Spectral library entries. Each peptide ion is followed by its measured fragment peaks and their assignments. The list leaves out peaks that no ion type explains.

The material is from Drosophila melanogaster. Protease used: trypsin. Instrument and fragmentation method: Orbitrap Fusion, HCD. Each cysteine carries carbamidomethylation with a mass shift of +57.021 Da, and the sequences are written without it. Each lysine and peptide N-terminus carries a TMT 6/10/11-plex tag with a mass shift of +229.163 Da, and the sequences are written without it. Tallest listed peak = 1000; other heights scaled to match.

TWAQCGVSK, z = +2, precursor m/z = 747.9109
230.170   1000 <whole tag>
303.223   139 <a1>
331.219   181 <b1>
376.275   374 <y1>
463.308   88 <y2>
517.296   75 <b2>
588.334   115 <b3>
716.389   82 <b4>
779.422   82 <y5>
ID confidence: almost certain, 99%

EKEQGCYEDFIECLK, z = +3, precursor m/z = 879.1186
120.081   95 <immonium F>
133.043   47 <immonium C(cam)>
136.076   82 <immonium Y>
230.169   431 <whole tag>
235.107   29 <int DF-28>
263.102   19 <int DF>
290.080   26 <int EC>
331.218   22 <a1>
359.212   50 <b1>
376.275   348 <y1>
408.139   21 <int YED>
423.260   87 <b3^2>
487.288   79 <b4^2>
489.360   216 <y2>
515.800   54 <b5^2>
595.816   203 <b6^2>
649.390   307 <y3>
677.347   86 <b7^2>
716.471   27 <b2>
741.868   144 <b8^2>
760.422   70 <y4-18>
778.433   419 <y4>
790.374   35 <b9-18^2>
790.874   82 <b9-17^2>
799.382   805 <b9^2>
799.883   1000 <b9^2 iso1>
817.517   18 <a3>
845.516   38 <b3>
864.407   18 <b10-17^2>
872.916   124 <b10^2>
873.413   204 <b10^2 iso1>
891.516   153 <y5>
929.460   30 <b11^2>
945.576   19 <a4>
973.572   29 <b4>
1030.593   35 <b5>
1038.585   129 <y6>
1153.611   54 <y7>
1154.617   70 <y7 iso1>
1162.623   41 <a6>
1190.620   34 <b6>
1282.658   44 <y8>
1445.718   19 <y9>
1446.726   29 <y9 iso1>
1597.757   65 <b9>
1598.758   83 <b9 iso1>
1716.828   18 <a10>
1744.818   20 <b10>
1745.834   32 <b10 iso1>
ID confidence: almost certain, 99%

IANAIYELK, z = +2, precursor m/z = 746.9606
136.076   243 <immonium Y>
230.170   1000 <whole tag>
315.260   159 <a1>
343.255   196 <b1>
376.276   515 <y1>
414.292   102 <b2>
489.360   199 <y2>
571.374   75 <a4>
599.372   174 <b4>
712.455   101 <b5>
781.467   199 <y4>
1004.567   143 <b7>
ID confidence: almost certain, 99%